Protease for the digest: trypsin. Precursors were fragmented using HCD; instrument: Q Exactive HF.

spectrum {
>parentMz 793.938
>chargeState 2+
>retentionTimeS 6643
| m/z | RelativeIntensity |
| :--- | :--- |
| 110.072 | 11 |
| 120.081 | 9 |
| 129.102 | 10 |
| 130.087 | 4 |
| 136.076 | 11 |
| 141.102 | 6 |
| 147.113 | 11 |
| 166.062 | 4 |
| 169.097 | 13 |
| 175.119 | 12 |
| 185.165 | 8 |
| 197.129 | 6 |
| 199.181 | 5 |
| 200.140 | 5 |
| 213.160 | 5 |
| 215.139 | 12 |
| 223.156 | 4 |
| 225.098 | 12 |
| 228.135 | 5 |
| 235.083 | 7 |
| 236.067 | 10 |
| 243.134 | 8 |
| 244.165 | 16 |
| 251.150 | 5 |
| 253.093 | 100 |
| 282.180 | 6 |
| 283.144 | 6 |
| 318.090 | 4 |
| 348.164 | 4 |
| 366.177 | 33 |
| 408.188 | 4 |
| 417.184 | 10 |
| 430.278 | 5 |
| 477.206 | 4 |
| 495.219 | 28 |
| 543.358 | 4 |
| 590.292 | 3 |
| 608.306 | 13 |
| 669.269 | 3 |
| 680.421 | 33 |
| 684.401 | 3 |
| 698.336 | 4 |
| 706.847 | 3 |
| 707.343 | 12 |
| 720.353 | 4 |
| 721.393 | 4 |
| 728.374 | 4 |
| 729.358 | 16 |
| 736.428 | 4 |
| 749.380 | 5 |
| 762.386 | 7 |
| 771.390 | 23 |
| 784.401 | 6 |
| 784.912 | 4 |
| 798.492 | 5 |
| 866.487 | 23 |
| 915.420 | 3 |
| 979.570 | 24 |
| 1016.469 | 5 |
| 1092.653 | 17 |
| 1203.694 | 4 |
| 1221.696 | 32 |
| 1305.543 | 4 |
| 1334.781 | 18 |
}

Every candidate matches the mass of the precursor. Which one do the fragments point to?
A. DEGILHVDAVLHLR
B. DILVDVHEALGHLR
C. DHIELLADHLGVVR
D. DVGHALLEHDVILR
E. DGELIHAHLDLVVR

Choice C (DHIELLADHLGVVR). Series b and y, matched ions: 2 for A, 2 for B, 15 for C, 2 for D and 2 for E.

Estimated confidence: secure
Peak annotations: 110.072 = Imm-H, 175.119 = y1, 215.139 = int IE-CO, 223.156 = int HI-CO, 225.098 = a2, 235.083 = b2-H2O, 243.134 = int IE, 251.150 = int HI, 253.093 = b2, 348.164 = b3-H2O, 366.177 = b3, 430.278 = y4, 477.206 = b4-H2O, 495.219 = b4, 543.358 = y5, 590.292 = b5-H2O, 608.306 = b5, 680.421 = y6, 721.393 = b6, 736.428 = y13++, 866.487 = y8, 979.570 = y9, 1092.653 = y10, 1203.694 = y11-H2O, 1221.696 = y11, 1334.781 = y12